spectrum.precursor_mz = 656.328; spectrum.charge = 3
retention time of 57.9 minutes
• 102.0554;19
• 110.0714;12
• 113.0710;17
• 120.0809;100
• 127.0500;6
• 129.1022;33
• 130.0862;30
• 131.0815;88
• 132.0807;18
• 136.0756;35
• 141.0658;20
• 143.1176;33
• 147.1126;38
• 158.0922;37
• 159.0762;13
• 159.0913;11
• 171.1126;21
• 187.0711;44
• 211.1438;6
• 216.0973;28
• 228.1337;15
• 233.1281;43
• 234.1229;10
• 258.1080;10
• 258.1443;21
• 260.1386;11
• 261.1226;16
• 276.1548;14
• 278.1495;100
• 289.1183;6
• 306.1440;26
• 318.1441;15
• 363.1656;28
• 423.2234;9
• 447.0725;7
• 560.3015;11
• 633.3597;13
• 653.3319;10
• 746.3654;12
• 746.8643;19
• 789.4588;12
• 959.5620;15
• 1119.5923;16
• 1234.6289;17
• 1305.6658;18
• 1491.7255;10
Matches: {"(cam)-TFGLGEADC(cam)GLRPLFEK": "highly likely, 90%"}
Elemental formula: C87H135N23O27S; Theoretical neutral mass: 1965.9618 Da; Cleavages seen: 13 of 16; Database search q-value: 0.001; Source protein: Prothrombin (F2, P19221); Species: Mus musculus
Assigned peaks:
278.1495 → a2
120.0809 → F immonium
131.0815 → a1
187.0711 → int GE
147.1126 → y1
129.1022 → y1-H2O
143.1176 → int GL-CO
130.0862 → y1-NH3
363.1656 → b3
306.1440 → b2
171.1126 → int GL
258.1443 → y2-H2O
746.8643 → y13²⁺+i
102.0554 → E immonium
1305.6658 → y11
1234.6289 → y10
1119.5923 → y9
228.1337 → int GLG
959.5620 → y8
276.1548 → y2
633.3597 → y5
159.0762 → b1
746.3654 → y13²⁺
789.4588 → y6
560.3015 → y9²⁺
258.1080 → int GEA
1491.7255 → y13
653.3319 → y11²⁺
423.2234 → y3
211.1438 → int PL

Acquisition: This one is from Mus musculus. The sample: strain: CD1; material: plasma; extract: heparin-bound fraction; health: normal pancreas. The peptides result from digestion with trypsin. These spectra were measured on Q Exactive.